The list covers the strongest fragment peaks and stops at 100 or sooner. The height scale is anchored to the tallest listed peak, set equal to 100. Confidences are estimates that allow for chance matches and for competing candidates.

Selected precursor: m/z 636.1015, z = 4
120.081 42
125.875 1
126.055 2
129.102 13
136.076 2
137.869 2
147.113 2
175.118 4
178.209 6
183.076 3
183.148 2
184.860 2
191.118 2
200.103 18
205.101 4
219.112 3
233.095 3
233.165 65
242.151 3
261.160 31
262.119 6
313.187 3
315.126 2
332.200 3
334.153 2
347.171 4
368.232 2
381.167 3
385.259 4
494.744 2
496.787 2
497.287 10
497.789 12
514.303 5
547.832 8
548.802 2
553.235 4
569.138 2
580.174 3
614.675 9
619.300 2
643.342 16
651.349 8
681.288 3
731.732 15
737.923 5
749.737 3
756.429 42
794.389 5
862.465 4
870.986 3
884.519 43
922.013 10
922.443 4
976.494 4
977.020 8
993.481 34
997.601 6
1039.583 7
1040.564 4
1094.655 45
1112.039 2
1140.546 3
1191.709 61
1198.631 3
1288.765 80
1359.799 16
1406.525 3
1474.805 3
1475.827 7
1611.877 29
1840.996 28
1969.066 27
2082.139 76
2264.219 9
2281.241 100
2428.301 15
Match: LFAQLQTQHDAPPPIKLEEPIR
ID confidence: firm
PTMs: none
Formula: C116H185N31O33
Cleavages seen: 19 of 21
Source protein: RNA cytidine acetyltransferase (LOC113500035, A0A7E5W744)
Order not shown by the fragments: T7-Q8, P20-I21
What each peak is:
immonium F: 120.081
y1: 175.118
int FA-CO: 191.118
int AQ: 200.103
int FA: 219.112
a2: 233.165
int QL: 242.151
b2: 261.160
int AQL: 313.187
b3: 332.200
int FAQ: 347.171
y3-NH3: 368.232
y3: 385.259
y4: 514.303
y9++: 547.832
y5: 643.342
y13++: 737.923
y6: 756.429
y7: 884.519
y8: 997.601
y9: 1094.655
y10: 1191.709
y11: 1288.765
y12: 1359.799
y13: 1474.805
y14: 1611.877
y16: 1840.996
y17: 1969.066
y18: 2082.139
y20-NH3: 2264.219
y20: 2281.241
y21: 2428.301

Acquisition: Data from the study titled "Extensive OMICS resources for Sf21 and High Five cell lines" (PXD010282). The study covers Spodoptera frugiperda and Trichoplusia ni. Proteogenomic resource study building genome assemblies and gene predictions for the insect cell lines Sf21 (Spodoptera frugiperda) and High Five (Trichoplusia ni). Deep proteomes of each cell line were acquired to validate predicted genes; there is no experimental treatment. Sample conditions: strain: High Five; material: cells; extract: tryptic peptides, high pH reversed-phase prefractionated; method: MaxQuant Andromeda peak list, HCD FTMS. Proteins were cut into peptides with trypsin. Fragments with a clear isotope pattern were recalculated as singly charged ions.